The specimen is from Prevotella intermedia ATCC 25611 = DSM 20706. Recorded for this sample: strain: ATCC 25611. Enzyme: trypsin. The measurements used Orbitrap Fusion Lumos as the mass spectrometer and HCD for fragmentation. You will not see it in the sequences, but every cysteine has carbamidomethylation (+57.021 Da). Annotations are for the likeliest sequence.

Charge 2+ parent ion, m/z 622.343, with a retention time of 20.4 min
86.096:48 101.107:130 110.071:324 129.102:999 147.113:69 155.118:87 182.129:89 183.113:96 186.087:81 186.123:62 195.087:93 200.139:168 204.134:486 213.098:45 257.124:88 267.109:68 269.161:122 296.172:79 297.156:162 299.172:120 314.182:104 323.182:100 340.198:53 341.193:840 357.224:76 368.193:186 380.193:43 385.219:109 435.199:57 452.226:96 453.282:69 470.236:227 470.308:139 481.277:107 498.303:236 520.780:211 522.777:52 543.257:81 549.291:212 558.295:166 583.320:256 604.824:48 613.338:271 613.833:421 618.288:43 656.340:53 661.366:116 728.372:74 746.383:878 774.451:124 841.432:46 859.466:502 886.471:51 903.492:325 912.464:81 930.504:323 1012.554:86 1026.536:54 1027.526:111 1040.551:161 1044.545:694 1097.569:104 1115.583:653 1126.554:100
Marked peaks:
129.102	y1-H2O
746.383	y6
341.193	y3
1044.545	y9
1115.583	y10
859.466	y7
204.134	y2
613.833	p-NH3(2+)
903.492	b8
110.071	imm. H
930.504	y8
613.338	p-H2O(2+)
583.320	y5
498.303	b5
470.236	y4
549.291	b10(2+)
520.780	b9(2+)
368.193	b4-NH3
200.139	b2
558.295	y10(2+)
297.156	b3-NH3
1040.551	b9
470.308	a5
101.107	a1
774.451	b7
299.172	internal NAI
661.366	b6
1027.526	y9-NH3
385.219	b4
481.277	b5-NH3
1097.569	b10
314.182	b3
323.182	y3-H2O
183.113	b2-NH3
452.226	y4-H2O
195.087	internal HG
182.129	b2-H2O
257.124	internal ANA
1012.554	a9
186.087	internal AN
543.257	internal YLEH
296.172	b3-H2O
357.224	a4
728.372	y6-H2O
147.113	y1
267.109	internal EH
186.123	y2-H2O
1026.536	y9-H2O
522.777	y9(2+)
886.471	b8-NH3
86.096	imm. L/I
380.193	internal LEH
Peptide: KANAIYLEHGK
Probability correct: 0.99
Not ruled out: none
Modifications: none
Explained intensity: 93%
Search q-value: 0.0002
Precursor neutral mass: 1242.671 Da
Residues whose order the peaks leave open: none